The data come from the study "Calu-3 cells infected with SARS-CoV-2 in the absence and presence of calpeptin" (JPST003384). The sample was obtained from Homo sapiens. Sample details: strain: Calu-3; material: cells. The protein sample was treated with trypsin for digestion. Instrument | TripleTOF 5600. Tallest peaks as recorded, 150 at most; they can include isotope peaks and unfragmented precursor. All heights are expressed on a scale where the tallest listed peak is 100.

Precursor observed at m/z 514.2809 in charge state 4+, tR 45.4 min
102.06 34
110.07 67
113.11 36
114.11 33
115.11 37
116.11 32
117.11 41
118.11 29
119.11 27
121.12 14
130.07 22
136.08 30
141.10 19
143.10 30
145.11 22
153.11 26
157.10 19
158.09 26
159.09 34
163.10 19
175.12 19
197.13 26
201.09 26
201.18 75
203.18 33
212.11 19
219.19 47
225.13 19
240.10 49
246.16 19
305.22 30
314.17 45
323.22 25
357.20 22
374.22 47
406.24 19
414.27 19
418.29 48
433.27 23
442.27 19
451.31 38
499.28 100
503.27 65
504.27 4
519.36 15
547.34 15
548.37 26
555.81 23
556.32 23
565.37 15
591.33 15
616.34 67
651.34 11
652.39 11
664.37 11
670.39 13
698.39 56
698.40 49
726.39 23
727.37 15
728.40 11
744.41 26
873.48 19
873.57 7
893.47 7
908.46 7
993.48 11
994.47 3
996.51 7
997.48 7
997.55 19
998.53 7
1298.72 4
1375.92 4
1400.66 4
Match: (itraq8)-HGQALGELAEQLEQAR (99%)
Mods: an iTRAQ 8-plex tag on the N-terminus | Elemental formula: C80[13C]7H144N27[15N]O29 | Theoretical neutral mass: 2053.0859 Da | Matched intensity: 48% | Bond coverage: 12 of 15 | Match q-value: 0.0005 | Organism: Homo sapiens | Measured neutral mass: 2053.094 Da | Stretches of unproven order: G2-Q3, G6-E7, E13-Q14
Annotated peaks: 175.12: y1+, 246.16: y2+, 503.27: y4+, 616.34: y5+, 744.41: y6+, 442.27: b1+, 314.17: b3++, 698.39: b4+, 406.24: b5++, 997.55: b7+, 499.28: b7++, 555.81: b8++, 591.33: b9++, 357.20: y3-NH3+, 726.39: y6-H2O+, 727.37: y6-NH3+, 414.27: a1+, 670.39: a4+, 102.06: imm. E, 110.07: imm. H, 113.11: reporter ion, 114.11: reporter ion, 115.11: reporter ion, 116.11: reporter ion, 117.11: reporter ion, 118.11: reporter ion, 119.11: reporter ion, 121.12: reporter ion, 504.27: y4+ iso1